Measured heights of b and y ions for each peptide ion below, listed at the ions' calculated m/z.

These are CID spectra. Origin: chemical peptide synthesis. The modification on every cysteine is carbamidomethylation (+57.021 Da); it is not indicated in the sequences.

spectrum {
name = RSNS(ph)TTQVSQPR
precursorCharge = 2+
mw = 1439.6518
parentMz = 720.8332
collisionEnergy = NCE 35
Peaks
peak 244.140 I=12 "b2", peak 272.172 I=52 "y2", peak 358.183 I=6 "b3", peak 364.142 I=1 "b6^2+",
peak 400.230 I=19 "y3", peak 428.171 I=20 "b7^2+", peak 477.706 I=2 "b8^2+", peak 487.262 I=72 "y4",
peak 525.182 I=1 "b4", peak 586.331 I=59 "y5", peak 626.229 I=4 "b5", peak 633.777 I=3 "b11^2+",
peak 642.783 I=12 "y11^2+", peak 714.389 I=12 "y6", peak 815.437 I=34 "y7", peak 855.336 I=23 "b7",
peak 916.485 I=100 "y8", peak 954.404 I=47 "b8", peak 1041.436 I=8 "b9", peak 1083.483 I=14 "y9",
peak 1169.495 I=36 "b10", peak 1197.526 I=9 "y10", peak 1266.547 I=3 "b11", peak 1284.558 I=8 "y11"
}

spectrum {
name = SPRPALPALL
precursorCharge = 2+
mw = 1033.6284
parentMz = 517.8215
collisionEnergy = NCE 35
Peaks
peak 245.186 I=5 "y2", peak 360.214 I=1 "b7^2+", peak 395.732 I=8 "b8^2+", peak 413.276 I=19 "y4",
peak 438.246 I=11 "b4", peak 452.274 I=100 "b9^2+", peak 474.305 I=1 "y9^2+", peak 509.283 I=10 "b5",
peak 622.367 I=21 "b6", peak 719.420 I=1 "b7", peak 790.457 I=15 "b8", peak 903.541 I=5 "b9"
}

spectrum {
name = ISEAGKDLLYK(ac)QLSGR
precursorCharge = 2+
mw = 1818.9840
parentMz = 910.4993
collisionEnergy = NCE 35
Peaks
peak 319.172 I=11 "y3", peak 330.166 I=1 "b3", peak 401.203 I=4 "b4", peak 432.257 I=10 "y4",
peak 458.225 I=3 "b5", peak 464.261 I=1 "b9^2+", peak 560.315 I=24 "y5", peak 586.320 I=10 "b6",
peak 681.891 I=10 "y11^2+", peak 701.346 I=17 "b7", peak 710.401 I=14 "y12^2+", peak 730.421 I=53 "y6",
peak 745.920 I=25 "y13^2+", peak 751.417 I=1 "b13^2+", peak 810.441 I=10 "y14^2+", peak 814.430 I=19 "b8",
peak 853.957 I=26 "y15^2+", peak 893.484 I=100 "y7", peak 927.515 I=16 "b9", peak 1006.568 I=57 "y8",
peak 1090.578 I=20 "b10", peak 1119.652 I=54 "y9", peak 1234.679 I=97 "y10", peak 1260.683 I=16 "b11",
peak 1362.774 I=10 "y11", peak 1388.742 I=10 "b12", peak 1419.795 I=21 "y12", peak 1490.833 I=5 "y13",
peak 1501.826 I=11 "b13", peak 1588.858 I=6 "b14", peak 1645.880 I=2 "b15"
}

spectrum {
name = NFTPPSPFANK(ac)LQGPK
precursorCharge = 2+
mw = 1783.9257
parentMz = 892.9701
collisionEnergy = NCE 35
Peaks
peak 363.166 I=1 "b3", peak 712.435 I=100 "y6", peak 762.414 I=14 "y14^2+", peak 826.478 I=1 "y7",
peak 1141.636 I=6 "y10", peak 1325.721 I=2 "y12", peak 1422.774 I=11 "y13"
}

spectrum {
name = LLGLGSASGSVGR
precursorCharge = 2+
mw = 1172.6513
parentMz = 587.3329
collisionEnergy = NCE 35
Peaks
peak 227.175 I=15 "b2", peak 232.140 I=5 "y2", peak 284.197 I=24 "b3", peak 331.209 I=4 "y3",
peak 389.196 I=2 "y9^2+", peak 397.281 I=14 "b4", peak 418.241 I=5 "y4", peak 445.738 I=2 "y10^2+",
peak 454.302 I=9 "b5", peak 474.249 I=32 "y11^2+", peak 475.262 I=28 "y5", peak 530.791 I=13 "y12^2+",
peak 541.334 I=5 "b6", peak 562.294 I=37 "y6", peak 612.372 I=9 "b7", peak 633.331 I=23 "y7",
peak 699.404 I=7 "b8", peak 720.363 I=26 "y8", peak 756.425 I=2 "b9", peak 777.385 I=100 "y9",
peak 843.457 I=2 "b10", peak 890.469 I=9 "y10", peak 942.525 I=3 "b11", peak 947.490 I=54 "y11",
peak 999.547 I=1 "b12"
}

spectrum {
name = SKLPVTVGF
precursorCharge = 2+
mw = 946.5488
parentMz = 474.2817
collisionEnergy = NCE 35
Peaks
peak 166.086 I=31 "y1", peak 216.134 I=58 "b2", peak 223.108 I=48 "y2", peak 322.176 I=16 "y3",
peak 329.218 I=40 "b3", peak 363.231 I=5 "b7^2+", peak 391.742 I=19 "b8^2+", peak 423.224 I=41 "y4",
peak 426.271 I=9 "b4", peak 522.292 I=12 "y5", peak 525.340 I=44 "b5", peak 619.345 I=75 "y6",
peak 626.387 I=20 "b6", peak 725.456 I=78 "b7", peak 732.429 I=100 "y7", peak 782.477 I=41 "b8"
}

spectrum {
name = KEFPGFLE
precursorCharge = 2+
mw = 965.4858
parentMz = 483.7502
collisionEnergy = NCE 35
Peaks
peak 148.060 I=22 "y1", peak 258.145 I=5 "b2", peak 261.145 I=38 "y2", peak 353.682 I=6 "b6^2+",
peak 405.213 I=100 "b3", peak 408.213 I=3 "y3", peak 410.224 I=21 "b7^2+", peak 465.234 I=12 "y4",
peak 502.266 I=10 "b4", peak 559.287 I=4 "b5", peak 562.287 I=98 "y5", peak 706.356 I=59 "b6",
peak 709.356 I=10 "y6", peak 819.440 I=95 "b7"
}

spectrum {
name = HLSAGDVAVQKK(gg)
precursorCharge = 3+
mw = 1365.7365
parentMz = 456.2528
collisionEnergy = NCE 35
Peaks
peak 251.150 I=5 "b2", peak 259.158 I=7 "y3^2+", peak 261.156 I=12 "y1", peak 291.138 I=5 "b6^2+",
peak 308.692 I=51 "y4^2+", peak 340.672 I=35 "b7^2+", peak 344.211 I=35 "y5^2+", peak 376.190 I=69 "b8^2+",
peak 389.251 I=22 "y2", peak 393.745 I=14 "y6^2+", peak 409.219 I=2 "b4", peak 425.725 I=32 "b9^2+",
peak 466.241 I=3 "b5", peak 489.754 I=2 "b10^2+", peak 515.288 I=1 "y9^2+", peak 517.309 I=100 "y3",
peak 553.801 I=5 "b11^2+", peak 558.804 I=11 "y10^2+", peak 581.268 I=59 "b6", peak 615.346 I=2 "y11^2+",
peak 616.378 I=83 "y4", peak 680.336 I=69 "b7", peak 687.415 I=37 "y5", peak 751.373 I=67 "b8",
peak 850.442 I=5 "b9", peak 978.500 I=4 "b10"
}

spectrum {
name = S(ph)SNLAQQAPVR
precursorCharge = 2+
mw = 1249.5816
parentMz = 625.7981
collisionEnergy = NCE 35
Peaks
peak 255.038 I=3 "b2", peak 274.187 I=4 "y2", peak 369.081 I=15 "b3", peak 371.240 I=100 "y3",
peak 385.219 I=4 "y7^2+", peak 441.761 I=46 "y8^2+", peak 442.277 I=74 "y4", peak 482.165 I=25 "b4",
peak 498.783 I=12 "y9^2+", peak 542.299 I=2 "y10^2+", peak 553.202 I=32 "b5", peak 570.336 I=44 "y5",
peak 681.260 I=14 "b6", peak 698.394 I=65 "y6", peak 769.432 I=60 "y7", peak 809.319 I=20 "b7",
peak 880.356 I=21 "b8", peak 882.516 I=20 "y8", peak 1076.477 I=8 "b10"
}

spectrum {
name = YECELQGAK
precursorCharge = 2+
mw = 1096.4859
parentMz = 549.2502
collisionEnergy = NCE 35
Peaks
peak 202.119 I=12 "y4^2+", peak 275.171 I=11 "y3", peak 293.113 I=34 "b2", peak 403.230 I=24 "y4",
peak 453.144 I=10 "b3", peak 467.719 I=4 "y8^2+", peak 516.314 I=12 "y5", peak 582.186 I=4 "b4",
peak 645.357 I=18 "y6", peak 695.271 I=5 "b5", peak 805.387 I=100 "y7", peak 823.329 I=6 "b6",
peak 934.430 I=6 "y8", peak 951.388 I=6 "b8"
}

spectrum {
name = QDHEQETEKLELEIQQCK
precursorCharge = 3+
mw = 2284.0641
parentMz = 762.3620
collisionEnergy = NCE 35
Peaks
peak 244.093 I=2 "b2", peak 307.143 I=19 "y2", peak 435.202 I=25 "y3", peak 459.739 I=6 "y7^2+",
peak 499.197 I=4 "b8^2+", peak 510.194 I=6 "b4", peak 524.261 I=2 "y8^2+", peak 563.261 I=43 "y4",
peak 580.803 I=6 "y9^2+", peak 619.786 I=9 "b10^2+", peak 638.253 I=9 "b5", peak 644.850 I=19 "y10^2+",
peak 676.345 I=100 "y5", peak 684.307 I=15 "b11^2+", peak 709.371 I=19 "y11^2+", peak 740.849 I=23 "b12^2+",
peak 767.295 I=2 "b6", peak 805.387 I=89 "y6", peak 824.417 I=11 "y13^2+", peak 861.913 I=9 "b14^2+",
peak 868.343 I=4 "b7", peak 888.446 I=19 "y14^2+", peak 918.471 I=92 "y7", peak 925.942 I=8 "b15^2+",
peak 952.967 I=26 "y15^2+", peak 989.971 I=6 "b16^2+", peak 997.386 I=17 "b8", peak 1021.497 I=43 "y16^2+",
peak 1047.514 I=58 "y8", peak 1069.987 I=9 "b17^2+", peak 1079.010 I=2 "y17^2+", peak 1125.481 I=4 "b9",
peak 1160.598 I=25 "y9"
}

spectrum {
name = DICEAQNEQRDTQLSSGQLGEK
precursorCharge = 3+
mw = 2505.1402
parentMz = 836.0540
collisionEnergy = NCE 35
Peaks
peak 276.155 I=1 "y2", peak 333.177 I=12 "y3", peak 389.149 I=4 "b3", peak 446.261 I=8 "y4",
peak 459.748 I=3 "y9^2+", peak 518.192 I=4 "b4", peak 523.777 I=2 "y10^2+", peak 574.320 I=7 "y5",
peak 589.229 I=7 "b5", peak 622.770 I=4 "b10^2+", peak 631.341 I=46 "y6", peak 680.283 I=14 "b11^2+",
peak 709.865 I=8 "y13^2+", peak 717.287 I=9 "b6", peak 718.373 I=49 "y7", peak 730.807 I=30 "b12^2+",
peak 773.895 I=14 "y14^2+", peak 794.836 I=87 "b13^2+", peak 805.405 I=100 "y8", peak 851.378 I=80 "b14^2+",
peak 894.894 I=52 "b15^2+", peak 918.489 I=51 "y9", peak 938.411 I=16 "b16^2+", peak 959.467 I=13 "y17^2+",
peak 960.373 I=7 "b8", peak 994.985 I=18 "y18^2+", peak 1030.951 I=7 "b18^2+", peak 1046.548 I=16 "y10",
peak 1059.506 I=15 "y19^2+", peak 1087.493 I=41 "b19^2+", peak 1088.431 I=23 "b9", peak 1116.003 I=14 "b20^2+",
peak 1139.522 I=23 "y20^2+", peak 1147.595 I=2 "y11", peak 1180.525 I=24 "b21^2+", peak 1244.532 I=3 "b10",
peak 1262.622 I=3 "y12", peak 1359.559 I=2 "b11", peak 1460.607 I=4 "b12", peak 1588.666 I=2 "b13"
}

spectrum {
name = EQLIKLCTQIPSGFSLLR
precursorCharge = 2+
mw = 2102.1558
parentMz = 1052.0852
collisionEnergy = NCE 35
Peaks
peak 371.193 I=6 "b3", peak 484.277 I=4 "b4", peak 488.319 I=3 "y4", peak 559.322 I=19 "y10^2+",
peak 609.846 I=3 "y11^2+", peak 612.372 I=3 "b5", peak 614.342 I=3 "b10^2+", peak 635.388 I=4 "y5",
peak 662.868 I=3 "b11^2+", peak 689.861 I=4 "y12^2+", peak 692.409 I=4 "y6", peak 706.384 I=1 "b12^2+",
peak 725.456 I=8 "b6", peak 746.403 I=10 "y13^2+", peak 779.441 I=8 "y7", peak 808.429 I=4 "b14^2+",
peak 810.451 I=23 "y14^2+", peak 851.945 I=3 "b15^2+", peak 866.993 I=14 "y15^2+", peak 876.494 I=100 "y8",
peak 885.486 I=9 "b7", peak 908.487 I=6 "b16^2+", peak 923.535 I=16 "y16^2+", peak 986.534 I=14 "b8",
peak 987.564 I=60 "y17^2+", peak 989.578 I=27 "y9", peak 1114.593 I=4 "b9", peak 1117.636 I=16 "y10",
peak 1218.684 I=19 "y11", peak 1227.677 I=22 "b10", peak 1324.729 I=3 "b11", peak 1378.715 I=42 "y12",
peak 1468.783 I=1 "b13", peak 1491.799 I=35 "y13", peak 1615.851 I=3 "b14", peak 1619.894 I=17 "y14",
peak 1732.978 I=1 "y15", peak 1815.967 I=5 "b16", peak 1929.051 I=9 "b17"
}

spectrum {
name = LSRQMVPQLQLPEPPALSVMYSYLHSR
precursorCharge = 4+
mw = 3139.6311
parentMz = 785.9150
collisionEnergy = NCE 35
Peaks
peak 527.297 I=4 "b9^2+", peak 540.945 I=3 "y14^3+", peak 583.959 I=1 "y15^3+", peak 591.327 I=11 "b10^2+",
peak 616.324 I=23 "b5", peak 647.869 I=39 "b11^2+", peak 654.005 I=5 "y17^3+", peak 696.395 I=1 "b12^2+",
peak 715.392 I=13 "b6", peak 734.386 I=2 "y19^3+", peak 760.916 I=2 "b13^2+", peak 762.389 I=2 "y6",
peak 777.072 I=1 "y20^3+", peak 809.443 I=19 "b14^2+", peak 810.914 I=14 "y14^2+", peak 812.445 I=4 "b7",
peak 842.446 I=1 "y22^3+", peak 875.435 I=2 "y15^2+", peak 923.961 I=100 "y16^2+", peak 925.453 I=39 "y7",
peak 940.503 I=2 "b8", peak 980.503 I=13 "y17^2+", peak 1044.533 I=4 "y18^2+", peak 1053.587 I=2 "b9",
peak 1101.075 I=2 "y19^2+", peak 1181.646 I=1 "b10", peak 1294.730 I=4 "b11"
}